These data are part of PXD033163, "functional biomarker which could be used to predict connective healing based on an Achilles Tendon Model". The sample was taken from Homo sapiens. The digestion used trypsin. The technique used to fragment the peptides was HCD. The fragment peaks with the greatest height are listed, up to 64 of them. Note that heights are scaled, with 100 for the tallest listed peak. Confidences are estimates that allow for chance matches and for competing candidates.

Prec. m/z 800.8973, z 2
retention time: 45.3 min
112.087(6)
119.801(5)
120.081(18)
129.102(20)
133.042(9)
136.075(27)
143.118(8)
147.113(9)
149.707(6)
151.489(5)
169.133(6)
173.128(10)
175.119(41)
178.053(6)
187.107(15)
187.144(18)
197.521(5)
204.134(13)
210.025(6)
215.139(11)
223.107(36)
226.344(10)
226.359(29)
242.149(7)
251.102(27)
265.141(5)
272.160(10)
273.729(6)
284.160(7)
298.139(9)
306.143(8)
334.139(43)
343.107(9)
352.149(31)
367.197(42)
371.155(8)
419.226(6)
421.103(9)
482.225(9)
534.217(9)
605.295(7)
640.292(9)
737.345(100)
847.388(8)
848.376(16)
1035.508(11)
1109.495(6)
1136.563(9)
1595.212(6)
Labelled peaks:
204.13	y1
367.20	y2
482.23	y3
640.29	y5
737.35	y6
1035.51	y9
1136.56	y10
251.10	b2
352.15	b3
187.11	y1-NH3
847.39	y7-H2O
848.38	y7-NH3
334.14	b3-H2O
605.30	b6-H2O
223.11	a2
187.14	int(TI-CO)
215.14	int(TI)
242.15	int(LQ)
272.16	int(ITG)
371.16	int(PGTD)
534.22	int(PGTDY)
136.08	Y immonium
Proposed sequence: SYTITGLQPGTDYK[Carbamidomethyl] - favoured, 70%; or anything else - outside chance, 30%
Measured neutral mass: 1599.780 Da